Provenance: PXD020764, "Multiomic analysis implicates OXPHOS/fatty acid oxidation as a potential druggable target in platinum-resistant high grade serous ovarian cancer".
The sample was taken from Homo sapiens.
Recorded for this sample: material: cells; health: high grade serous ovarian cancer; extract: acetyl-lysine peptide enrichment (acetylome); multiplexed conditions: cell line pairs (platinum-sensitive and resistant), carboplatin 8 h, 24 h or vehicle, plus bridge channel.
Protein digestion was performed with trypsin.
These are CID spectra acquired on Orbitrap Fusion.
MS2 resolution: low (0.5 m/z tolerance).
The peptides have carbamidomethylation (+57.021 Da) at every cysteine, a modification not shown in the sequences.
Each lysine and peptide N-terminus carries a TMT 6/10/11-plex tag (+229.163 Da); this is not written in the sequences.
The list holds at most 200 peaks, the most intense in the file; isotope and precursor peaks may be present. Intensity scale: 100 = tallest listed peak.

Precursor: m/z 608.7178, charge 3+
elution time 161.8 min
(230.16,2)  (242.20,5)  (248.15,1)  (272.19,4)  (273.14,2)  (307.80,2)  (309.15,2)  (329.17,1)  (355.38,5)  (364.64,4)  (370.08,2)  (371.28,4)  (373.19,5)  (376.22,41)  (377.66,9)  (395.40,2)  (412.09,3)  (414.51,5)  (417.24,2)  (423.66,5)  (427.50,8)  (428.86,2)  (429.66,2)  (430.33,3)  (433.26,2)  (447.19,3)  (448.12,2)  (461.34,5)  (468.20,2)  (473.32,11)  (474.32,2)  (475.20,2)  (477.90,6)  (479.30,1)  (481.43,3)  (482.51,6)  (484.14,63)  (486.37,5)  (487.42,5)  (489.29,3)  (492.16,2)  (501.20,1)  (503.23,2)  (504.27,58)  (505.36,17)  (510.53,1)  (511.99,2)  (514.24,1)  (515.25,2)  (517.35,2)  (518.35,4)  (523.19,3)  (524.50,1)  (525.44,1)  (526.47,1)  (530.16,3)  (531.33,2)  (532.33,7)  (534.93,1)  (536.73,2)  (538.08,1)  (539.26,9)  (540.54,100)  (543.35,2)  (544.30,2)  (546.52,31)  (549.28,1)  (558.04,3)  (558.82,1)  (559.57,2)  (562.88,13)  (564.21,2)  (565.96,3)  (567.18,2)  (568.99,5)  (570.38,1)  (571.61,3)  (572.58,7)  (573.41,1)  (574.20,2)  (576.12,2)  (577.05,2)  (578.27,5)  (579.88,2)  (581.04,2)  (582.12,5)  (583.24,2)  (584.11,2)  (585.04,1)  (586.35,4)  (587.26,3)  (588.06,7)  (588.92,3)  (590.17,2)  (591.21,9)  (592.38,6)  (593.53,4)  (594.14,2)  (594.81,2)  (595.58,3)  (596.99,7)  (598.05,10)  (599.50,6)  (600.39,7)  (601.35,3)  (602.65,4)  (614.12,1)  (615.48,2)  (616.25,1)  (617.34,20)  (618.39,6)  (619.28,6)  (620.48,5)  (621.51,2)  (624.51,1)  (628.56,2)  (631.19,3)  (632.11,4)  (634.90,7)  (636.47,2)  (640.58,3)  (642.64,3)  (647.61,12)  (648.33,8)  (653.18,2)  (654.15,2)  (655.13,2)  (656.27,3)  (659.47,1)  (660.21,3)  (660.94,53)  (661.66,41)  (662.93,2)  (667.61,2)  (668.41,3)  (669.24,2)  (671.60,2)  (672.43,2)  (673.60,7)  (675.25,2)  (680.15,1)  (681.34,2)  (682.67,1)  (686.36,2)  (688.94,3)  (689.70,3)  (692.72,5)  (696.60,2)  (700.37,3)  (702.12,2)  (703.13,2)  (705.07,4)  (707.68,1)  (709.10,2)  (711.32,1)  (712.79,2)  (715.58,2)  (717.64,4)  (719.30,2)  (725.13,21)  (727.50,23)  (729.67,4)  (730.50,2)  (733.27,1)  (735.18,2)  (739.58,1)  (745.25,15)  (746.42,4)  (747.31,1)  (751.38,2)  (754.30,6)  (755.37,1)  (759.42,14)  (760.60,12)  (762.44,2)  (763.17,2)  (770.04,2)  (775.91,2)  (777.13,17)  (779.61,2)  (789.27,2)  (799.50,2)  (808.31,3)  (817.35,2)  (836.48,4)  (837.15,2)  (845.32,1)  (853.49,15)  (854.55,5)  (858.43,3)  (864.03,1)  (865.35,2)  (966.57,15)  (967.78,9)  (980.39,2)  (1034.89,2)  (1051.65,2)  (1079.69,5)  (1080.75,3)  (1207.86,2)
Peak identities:
376.22  y1+
504.27  y2+
617.34  y3+
858.43  y5+
754.30  b4+
377.66  b4++
853.49  b5+
966.57  b6+
484.14  b6++
1079.69  b7+
540.54  b7++
660.94  b9++
725.13  b10++
727.50  y4-H2O+
505.36  y2+ isotope
618.39  y3+ isotope
755.37  b4+ isotope
854.55  b5+ isotope
1080.75  b7+ isotope
Peptide call: TFYLVLLQLQK [secure]
Mods: only the fixed ones
Mass error: -0.6 ppm
Matched intensity: 41%
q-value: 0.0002
From protein: Charged multivesicular body protein 7 (CHMP7, Q8WUX9)
Protein's organism: Homo sapiens
Neutral mass: 1823.132 Da